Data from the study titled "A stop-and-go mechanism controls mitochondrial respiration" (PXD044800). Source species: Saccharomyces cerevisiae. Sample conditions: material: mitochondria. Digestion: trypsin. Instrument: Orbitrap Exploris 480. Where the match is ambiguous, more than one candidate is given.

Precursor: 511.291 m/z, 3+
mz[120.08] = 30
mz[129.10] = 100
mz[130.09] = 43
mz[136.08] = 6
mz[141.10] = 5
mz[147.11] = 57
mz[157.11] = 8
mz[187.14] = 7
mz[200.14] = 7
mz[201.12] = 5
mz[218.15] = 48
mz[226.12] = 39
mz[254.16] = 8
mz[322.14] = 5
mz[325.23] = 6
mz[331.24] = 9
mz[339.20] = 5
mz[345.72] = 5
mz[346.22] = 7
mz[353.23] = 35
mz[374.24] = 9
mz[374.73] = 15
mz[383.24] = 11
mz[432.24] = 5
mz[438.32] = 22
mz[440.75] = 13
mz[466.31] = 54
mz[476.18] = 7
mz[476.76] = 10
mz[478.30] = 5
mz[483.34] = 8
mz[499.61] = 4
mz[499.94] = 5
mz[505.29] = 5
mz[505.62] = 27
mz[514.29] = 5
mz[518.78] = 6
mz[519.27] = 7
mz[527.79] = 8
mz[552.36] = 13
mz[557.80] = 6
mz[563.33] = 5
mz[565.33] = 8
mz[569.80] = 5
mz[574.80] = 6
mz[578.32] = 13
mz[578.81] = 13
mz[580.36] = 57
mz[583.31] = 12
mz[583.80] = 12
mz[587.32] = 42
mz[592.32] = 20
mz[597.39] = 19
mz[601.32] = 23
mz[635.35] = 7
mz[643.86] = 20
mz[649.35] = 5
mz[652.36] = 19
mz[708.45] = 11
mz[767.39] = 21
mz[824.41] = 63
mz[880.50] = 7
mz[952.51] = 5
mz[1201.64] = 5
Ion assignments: {"120.08": "Imm-F", "129.10": "y1-H2O", "130.09": "y1-NH3", "147.11": "y1", "200.14": "y2-H2O", "201.12": "y2-NH3", "218.15": "y2", "254.16": "b2", "322.14": "SSF internal", "325.23": "a3", "331.24": "y3", "345.72": "b6-H2O++", "346.22": "b6-NH3++", "353.23": "b3", "374.24": "b7-H2O++", "374.73": "b7-NH3++", "383.24": "b7++", "432.24": "b8-NH3++", "438.32": "a4", "440.75": "b8++", "466.31": "b4", "476.76": "y9++", "478.30": "y4", "505.29": "precursor-H2O+++", "505.62": "precursor-NH3+++", "518.78": "b10-H2O++", "519.27": "b10-NH3++", "527.79": "b10++", "552.36": "a5", "563.33": "b5-NH3", "565.33": "y5", "580.36": "b5", "592.32": "b11-H2O++", "601.32": "b11++", "649.35": "b12-NH3++", "652.36": "y6", "708.45": "b6", "767.39": "y7", "824.41": "y8", "880.50": "b8", "952.51": "y9", "1201.64": "b11"}
Sequence: RPVLNKGDSSFIAK (0.99)
Molecular formula: C68H114N20O20
Calculated monoisotopic mass: 1530.8518 Da
Cleavages seen: 12 of 13
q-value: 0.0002
Protein's organism: Saccharomyces cerevisiae
Measured neutral mass: 1530.851 Da